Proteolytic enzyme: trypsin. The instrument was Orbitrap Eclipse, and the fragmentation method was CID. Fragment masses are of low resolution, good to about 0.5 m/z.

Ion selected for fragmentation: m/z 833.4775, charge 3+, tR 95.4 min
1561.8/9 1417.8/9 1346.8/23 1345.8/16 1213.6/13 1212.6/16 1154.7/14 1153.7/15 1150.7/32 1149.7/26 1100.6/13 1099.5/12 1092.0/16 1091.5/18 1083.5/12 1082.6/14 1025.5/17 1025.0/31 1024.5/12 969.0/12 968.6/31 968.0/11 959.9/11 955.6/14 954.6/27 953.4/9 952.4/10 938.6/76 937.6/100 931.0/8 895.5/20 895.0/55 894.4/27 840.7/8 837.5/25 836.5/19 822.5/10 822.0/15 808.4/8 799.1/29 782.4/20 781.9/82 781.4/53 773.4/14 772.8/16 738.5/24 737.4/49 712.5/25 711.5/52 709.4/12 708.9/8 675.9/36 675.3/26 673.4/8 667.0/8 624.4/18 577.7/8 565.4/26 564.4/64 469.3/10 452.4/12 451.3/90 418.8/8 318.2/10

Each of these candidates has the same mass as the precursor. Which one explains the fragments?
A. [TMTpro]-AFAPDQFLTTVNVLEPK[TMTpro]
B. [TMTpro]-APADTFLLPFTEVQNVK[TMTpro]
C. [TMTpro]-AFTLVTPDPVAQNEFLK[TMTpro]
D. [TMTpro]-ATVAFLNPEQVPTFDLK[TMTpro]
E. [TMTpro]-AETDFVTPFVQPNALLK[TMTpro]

Candidate C.

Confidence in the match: 0.99
Fragment ions: 451.3 [y1], 564.4 [y2], 711.5 [y3], 954.6 [y5], 1082.6 [y6], 1153.7 [y7], 577.7 [y7^2], 675.3 [y9^2], 1561.8 [y11], 781.9 [y11^2], 624.4 [b3], 737.4 [b4], 836.5 [b5], 418.8 [b5^2], 937.6 [b6], 1149.7 [b8], 1345.8 [b10], 673.4 [b10^2], 708.9 [b11^2], 895.0 [b14^2], 968.0 [b15^2], 1025.0 [b16^2], 822.5 [y4-18], 452.4 [y1 M+1], 565.4 [y2 M+1], 712.5 [y3 M+1], 738.5 [b4 M+1], 938.6 [b6 M+1], 955.6 [y5 M+1], 1083.5 [y6 M+1]